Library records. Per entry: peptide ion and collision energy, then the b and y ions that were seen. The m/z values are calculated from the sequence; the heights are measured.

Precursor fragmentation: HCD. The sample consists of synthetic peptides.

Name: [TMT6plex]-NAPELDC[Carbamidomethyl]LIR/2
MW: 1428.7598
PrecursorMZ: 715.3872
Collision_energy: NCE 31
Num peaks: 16
175.119 290 y1
344.213 410 b1
401.287 30 y3
415.250 569 b2
561.318 999 y4
641.346 230 b4
676.345 30 y5
754.430 100 b5
789.429 180 y6
869.457 859 b6
918.471 20 y7
1015.524 719 y8
1029.487 170 b7
1086.561 250 y9
1142.571 190 b8
1255.655 210 b9

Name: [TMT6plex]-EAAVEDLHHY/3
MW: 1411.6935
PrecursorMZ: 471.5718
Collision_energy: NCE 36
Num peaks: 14
182.081 30 y1
285.145 20 y4^2
319.140 270 y2
359.213 170 b1
430.250 569 b2
456.199 90 y3
501.287 999 b3
569.283 40 y4
600.355 210 b4
684.310 60 y5
729.398 30 b5
813.353 60 y6
844.425 90 b6
957.509 20 b7

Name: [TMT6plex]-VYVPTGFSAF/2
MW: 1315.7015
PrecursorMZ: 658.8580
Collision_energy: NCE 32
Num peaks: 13
166.086 140 y1
237.123 80 y2
324.155 10 y3
329.239 50 b1
492.302 170 b2
591.370 999 b3
688.423 10 b4
726.346 20 y7
789.471 320 b5
846.492 579 b6
993.561 130 b7
1080.593 90 b8
1151.630 20 b9

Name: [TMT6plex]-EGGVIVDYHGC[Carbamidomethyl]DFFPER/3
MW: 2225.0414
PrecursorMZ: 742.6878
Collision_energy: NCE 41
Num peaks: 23
175.119 400 y1
304.162 20 y2
359.213 160 b1
401.214 250 y3
416.234 70 b2
473.256 420 b3
548.283 100 y4
572.324 999 b4
582.748 70 y9^2
600.317 20 b9^2
628.827 30 b10^2
685.408 569 b5
695.351 480 y5
766.356 60 b12^2
784.477 120 b6
810.378 70 y6
899.504 759 b7
970.409 100 y7
1027.430 460 y8
1062.567 70 b8
1164.489 80 y9
1442.579 20 y11
1541.648 10 y12

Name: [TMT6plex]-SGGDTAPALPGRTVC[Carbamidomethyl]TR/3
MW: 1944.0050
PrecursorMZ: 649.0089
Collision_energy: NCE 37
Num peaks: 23
175.119 460 y1
276.167 110 y2
317.202 120 b1
374.224 50 b2
431.245 150 b3
436.197 70 y3
473.748 120 y8^2
530.290 30 y9^2
535.266 100 y4
546.272 999 b4
614.335 90 y11^2
636.313 150 y5
647.320 649 b5
649.854 50 y12^2
700.377 240 y13^2
718.357 969 b6
815.410 170 b7
885.954 20 b16^2
886.447 509 b8
946.489 60 y8
999.531 80 b9
1096.584 20 b10
1227.663 30 y11

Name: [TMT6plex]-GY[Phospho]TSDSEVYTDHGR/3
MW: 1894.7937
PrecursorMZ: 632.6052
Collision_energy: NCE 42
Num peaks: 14
175.119 589 y1
185.103 90 y3^2
232.140 160 y2
287.192 90 b1
369.199 999 y3
530.221 170 b2
585.274 330 y5
631.269 250 b3
718.301 110 b4
748.337 460 y6
833.328 340 b5
847.406 170 y7
920.360 120 b6
1049.403 150 b7

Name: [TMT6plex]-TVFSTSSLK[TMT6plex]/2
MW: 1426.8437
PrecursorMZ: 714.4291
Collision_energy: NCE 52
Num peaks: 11
331.218 999 b1
332.216 80 y4^2
376.276 230 y1
430.286 380 b2
489.360 60 y2
576.392 40 y3
577.355 180 b3
663.424 30 y4
664.387 80 b4
764.472 10 y5
765.434 20 b5

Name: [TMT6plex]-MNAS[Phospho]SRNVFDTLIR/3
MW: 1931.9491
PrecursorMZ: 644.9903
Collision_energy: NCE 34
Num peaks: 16
175.119 639 y1
288.203 30 y2
361.211 80 b1
401.287 40 y3
475.254 50 b2
502.335 929 y4
546.291 30 b3
567.325 50 y9^2
585.270 30 b8^2
610.841 999 y10^2
617.362 270 y5
716.318 50 b10^2
764.430 200 y6
766.842 20 b11^2
863.499 70 y7
977.541 110 y8

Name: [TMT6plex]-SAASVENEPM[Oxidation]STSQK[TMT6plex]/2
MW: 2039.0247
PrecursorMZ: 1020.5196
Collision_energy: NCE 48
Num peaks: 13
317.202 819 b1
376.276 410 y1
388.239 879 b2
459.276 829 b3
504.334 210 y2
546.308 999 b4
591.366 290 y3
645.377 250 b5
692.414 150 y4
774.419 290 b6
779.446 60 y5
888.462 170 b7
1017.505 40 b8

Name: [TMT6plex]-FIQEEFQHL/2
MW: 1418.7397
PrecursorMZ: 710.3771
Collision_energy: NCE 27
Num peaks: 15
269.161 899 y2
377.239 60 b1
397.219 80 y3
490.323 60 b2
544.288 100 y4
618.381 90 b3
644.830 999 b8^2
673.330 40 y5
747.424 150 b4
802.373 20 y6
876.466 330 b5
930.432 20 y7
1023.535 270 b6
1043.516 20 y8
1151.593 829 b7